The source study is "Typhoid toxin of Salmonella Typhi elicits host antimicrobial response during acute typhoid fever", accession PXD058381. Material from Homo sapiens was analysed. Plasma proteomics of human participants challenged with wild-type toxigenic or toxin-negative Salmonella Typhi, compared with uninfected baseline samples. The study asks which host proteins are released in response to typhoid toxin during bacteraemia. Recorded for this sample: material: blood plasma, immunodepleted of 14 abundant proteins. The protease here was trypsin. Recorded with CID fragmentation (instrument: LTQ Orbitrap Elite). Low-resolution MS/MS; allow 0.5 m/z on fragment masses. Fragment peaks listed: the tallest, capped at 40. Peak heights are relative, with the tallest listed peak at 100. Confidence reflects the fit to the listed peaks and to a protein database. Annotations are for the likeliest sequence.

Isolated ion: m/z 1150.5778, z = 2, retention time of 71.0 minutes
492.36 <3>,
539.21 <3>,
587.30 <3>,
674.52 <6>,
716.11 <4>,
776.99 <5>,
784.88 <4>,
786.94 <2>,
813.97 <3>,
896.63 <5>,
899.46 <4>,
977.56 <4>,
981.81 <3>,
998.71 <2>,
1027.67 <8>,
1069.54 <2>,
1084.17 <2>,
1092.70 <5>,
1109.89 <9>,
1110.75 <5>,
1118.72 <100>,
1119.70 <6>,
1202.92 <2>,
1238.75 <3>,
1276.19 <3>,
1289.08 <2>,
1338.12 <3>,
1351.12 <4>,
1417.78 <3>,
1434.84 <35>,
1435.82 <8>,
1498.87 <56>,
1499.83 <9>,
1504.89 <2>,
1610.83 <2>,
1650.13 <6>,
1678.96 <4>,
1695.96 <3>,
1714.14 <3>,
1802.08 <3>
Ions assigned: 492.36 y4, 896.63 y7 +YQI, 1027.67 y8 +M, 1498.87 y12, 813.97 y13++ +K, 1714.14 y14 +S, 587.30 b5, 674.52 b6 +S, 899.46 b8 +KP, 998.71 b9 +V, 1678.96 b14-NH3, 1499.83 y12 M+1
Proposed sequence: VTEQESKPVQM[+15.9949]MYQIGLFR (0.85) or VTEQESKPVQMM[+15.9949]YQIGLFR (0.10)
Modified residues: oxidation on M11 | Share of listed intensity explained: 31% | Backbone bonds with an ion: 8 of 18 | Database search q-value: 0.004 | Protein: Ovalbumin (SERPINB14, P01012) | Position in protein: 201-219 | Protein's organism: Gallus gallus | Precursor neutral mass: 2299.141 Da | Order not fixed by the main ion series: V1-E5, Q10-M11, Y13-I15, G16-R19